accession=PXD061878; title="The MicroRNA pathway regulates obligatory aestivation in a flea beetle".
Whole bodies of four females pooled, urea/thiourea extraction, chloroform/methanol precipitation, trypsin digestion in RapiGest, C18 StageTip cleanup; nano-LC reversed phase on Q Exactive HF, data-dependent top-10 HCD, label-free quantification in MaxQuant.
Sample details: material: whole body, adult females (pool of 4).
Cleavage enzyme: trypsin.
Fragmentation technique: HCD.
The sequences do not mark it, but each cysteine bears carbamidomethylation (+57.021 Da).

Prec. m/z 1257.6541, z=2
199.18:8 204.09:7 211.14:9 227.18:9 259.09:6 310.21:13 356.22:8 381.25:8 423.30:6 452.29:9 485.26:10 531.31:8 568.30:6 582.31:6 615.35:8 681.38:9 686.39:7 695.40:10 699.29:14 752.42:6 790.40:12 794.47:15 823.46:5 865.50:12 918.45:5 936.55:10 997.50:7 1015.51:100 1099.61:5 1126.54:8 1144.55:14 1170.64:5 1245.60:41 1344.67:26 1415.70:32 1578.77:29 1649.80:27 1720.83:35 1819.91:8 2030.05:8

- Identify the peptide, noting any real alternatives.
  LIEEPLVAAYAVTEPGAGSDVN(deam)GLK [good]

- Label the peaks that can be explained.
  199.18 [a2], 211.14 [int(PL)], 227.18 [b2], 259.09 [int(EE)], 310.21 [int(PLV)], 356.22 [b3], 381.25 [int(PLVA)], 452.29 [int(PLVAA)], 485.26 [b4], 531.31 [y5], 582.31 [b5], 615.35 [int(PLVAAY)], 695.40 [b6], 790.40 [y8], 794.47 [b7], 865.50 [b8], 918.45 [y10], 936.55 [b9], 997.50 [y11-H2O], 1015.51 [y11], 1099.61 [b10], 1126.54 [y12-H2O], 1144.55 [y12], 1170.64 [b11], 1245.60 [y13], 1344.67 [y14], 1415.70 [y15], 1578.77 [y16], 1649.80 [y17], 1720.83 [y18], 1819.91 [y19], 2030.05 [y21]

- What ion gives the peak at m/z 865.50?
  The identity of the m/z 865.50 peak is b8: the first 8 residues (LIEEPLVA), charge 1+.

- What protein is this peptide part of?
  Medium-chain specific acyl-CoA dehydrogenase, mitochondrial (PSYICH_LOCUS7886, A0A9P0G9H5), residues 147 to 171.

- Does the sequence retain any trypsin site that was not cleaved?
  Zero missed sites.